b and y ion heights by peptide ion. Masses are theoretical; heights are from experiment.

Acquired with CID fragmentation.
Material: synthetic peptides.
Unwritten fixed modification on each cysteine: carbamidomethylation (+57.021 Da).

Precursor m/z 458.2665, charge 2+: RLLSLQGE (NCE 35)
148.060 8 y1+
205.082 51 y2+
270.192 8 b2+
292.200 1 b5++
333.140 17 y3+
356.229 6 b6++
383.277 39 b3+
384.740 11 b7++
446.225 12 y4+
470.309 9 b4+
533.257 17 y5+
583.393 34 b5+
646.341 4 y6+
711.451 100 b6+
768.473 27 b7+

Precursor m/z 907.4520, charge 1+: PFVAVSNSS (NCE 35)
344.197 27 b3+
394.157 3 y4+
415.234 59 b4+
493.225 10 y5+
514.302 100 b5+
564.262 10 y6+
601.334 45 b6+
663.331 18 y7+
715.377 55 b7+
802.409 82 b8+

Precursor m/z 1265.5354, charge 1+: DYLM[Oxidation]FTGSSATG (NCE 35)
539.217 2 b4+
580.257 9 y7+
686.285 7 b5+
727.326 9 y8+
787.333 27 b6+
844.355 15 b7+
874.361 11 y9+
931.387 31 b8+
987.445 11 y10+
1018.419 31 b9+
1089.456 64 b10+
1190.503 100 b11+

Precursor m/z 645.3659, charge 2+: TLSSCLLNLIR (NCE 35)
215.139 14 b2+
288.203 32 y2+
302.171 6 b3+
371.253 4 y6++
389.203 2 b4+
401.287 22 y3+
451.268 6 y7++
494.784 2 y8++
515.330 69 y4+
538.300 32 y9++
549.234 4 b5+
594.842 4 y10++
628.414 41 y5+
662.318 5 b6+
741.498 21 y6+
775.402 14 b7+
889.445 6 b8+
901.529 22 y7+
988.561 24 y8+
1002.529 21 b9+
1075.593 100 y9+
1115.613 22 b10+

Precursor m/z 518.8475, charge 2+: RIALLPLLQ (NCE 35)
147.076 6 y1+
260.160 35 y2+
270.192 7 b2+
332.729 1 b6++
373.245 49 y3+
389.271 12 b7++
445.813 55 b8++
454.314 4 b4+
664.450 52 b6+
696.465 1 y6+
767.503 6 y7+
777.535 55 b7+
890.619 100 b8+

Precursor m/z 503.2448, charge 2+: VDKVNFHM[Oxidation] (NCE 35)
166.053 15 y1+
215.103 5 b2+
303.112 16 y2+
343.198 10 b3+
396.197 100 y6++
420.722 33 b7++
442.266 29 b4+
450.181 19 y3+
453.711 40 y7++
556.309 11 b5+
564.224 45 y4+
663.292 47 y5+
703.377 9 b6+
791.387 15 y6+
840.436 32 b7+
906.414 5 y7+

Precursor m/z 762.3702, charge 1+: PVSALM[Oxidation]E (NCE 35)
284.160 11 b3+
295.096 35 y2+
355.198 42 b4+
408.180 45 y3+
468.282 100 b5+
479.217 11 y4+
566.249 61 y5+
615.317 77 b6+
665.317 5 y6+

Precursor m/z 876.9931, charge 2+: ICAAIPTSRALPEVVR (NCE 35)
274.187 17 y2+
345.159 33 b3+
373.256 73 y3+
416.196 77 b4+
470.290 10 y8++
485.761 10 b9++
502.298 20 y4+
513.806 30 y9++
521.279 17 b10++
529.280 23 b5+
564.330 10 y10++
599.351 60 y5+
612.857 17 y11++
626.333 10 b6+
669.399 27 y12++
690.869 7 b13++
704.917 20 y13++
712.435 40 y6+
727.381 13 b7+
740.403 70 b14++
783.472 57 y7+
789.937 20 b15++
814.413 40 b8+
820.451 33 y15++
939.573 10 y8+
970.514 23 b9+
1026.605 17 y9+
1041.551 27 b10+
1127.653 30 y10+
1154.635 83 b11+
1224.706 63 y11+
1251.688 10 b12+
1337.790 7 y12+
1380.730 100 b13+
1408.827 10 y13+
1479.799 23 b14+
1578.867 77 b15+

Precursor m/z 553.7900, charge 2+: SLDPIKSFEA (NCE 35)
201.123 24 b2+
219.098 7 y2+
316.150 29 b3+
371.211 1 b7++
396.219 13 y7++
444.745 7 b8++
453.198 11 y4+
453.732 100 y8++
509.266 94 b9++
510.274 12 y9++
526.287 36 b5+
581.293 2 y5+
654.382 5 b6+
791.430 66 y7+
888.483 18 b8+
906.457 49 y8+
1017.525 10 b9+

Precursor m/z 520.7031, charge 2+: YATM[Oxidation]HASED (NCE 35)
235.108 19 b2+
263.087 11 y2+
336.155 4 b3+
346.147 3 b6++
350.119 8 y3+
353.129 3 y6++
389.663 7 b7++
403.653 2 y7++
421.157 8 y4+
439.171 13 y8++
454.184 100 b8++
483.191 14 b4+
558.215 5 y5+
620.250 9 b5+
691.287 14 b6+
705.251 6 y6+
778.319 39 b7+
806.299 67 y7+
877.336 13 y8+
907.361 10 b8+